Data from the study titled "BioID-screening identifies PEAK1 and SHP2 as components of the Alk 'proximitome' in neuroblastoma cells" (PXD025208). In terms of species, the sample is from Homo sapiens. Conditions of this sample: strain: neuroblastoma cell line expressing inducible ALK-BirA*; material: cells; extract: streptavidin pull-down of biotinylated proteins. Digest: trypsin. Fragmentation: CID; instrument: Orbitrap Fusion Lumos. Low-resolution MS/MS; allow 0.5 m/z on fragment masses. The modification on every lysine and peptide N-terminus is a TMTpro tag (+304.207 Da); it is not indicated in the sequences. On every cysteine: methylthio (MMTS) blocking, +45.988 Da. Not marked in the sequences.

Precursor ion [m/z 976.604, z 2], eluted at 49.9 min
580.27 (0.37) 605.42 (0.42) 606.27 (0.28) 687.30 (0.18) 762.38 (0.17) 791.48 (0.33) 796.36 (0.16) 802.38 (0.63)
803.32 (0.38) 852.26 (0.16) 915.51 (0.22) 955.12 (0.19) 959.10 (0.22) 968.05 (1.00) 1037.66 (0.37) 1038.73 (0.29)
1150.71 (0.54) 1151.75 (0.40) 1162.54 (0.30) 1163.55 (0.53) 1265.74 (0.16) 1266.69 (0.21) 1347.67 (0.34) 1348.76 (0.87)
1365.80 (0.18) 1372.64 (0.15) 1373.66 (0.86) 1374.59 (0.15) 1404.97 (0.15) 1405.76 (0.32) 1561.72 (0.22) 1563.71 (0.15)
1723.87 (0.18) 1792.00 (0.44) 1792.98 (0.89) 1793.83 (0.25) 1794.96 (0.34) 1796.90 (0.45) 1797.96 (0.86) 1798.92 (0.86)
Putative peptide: GPEVDIKGPK
Conf.: 50%
Other candidates: GPEVDLKGPK, 50%
Annotation (top candidate): y3 +GPK at 605.42; y4 +K at 1037.66; y5 +I at 1150.71; y6 +D at 1265.74; y9++ +PEV at 796.36; b4 at 687.30; b5 +D at 802.38; b6 +I at 915.51; b7 +K at 1347.67; b8 +G at 1404.97; b5 isotope at 803.32; y4 isotope at 1038.73; y5 isotope at 1151.75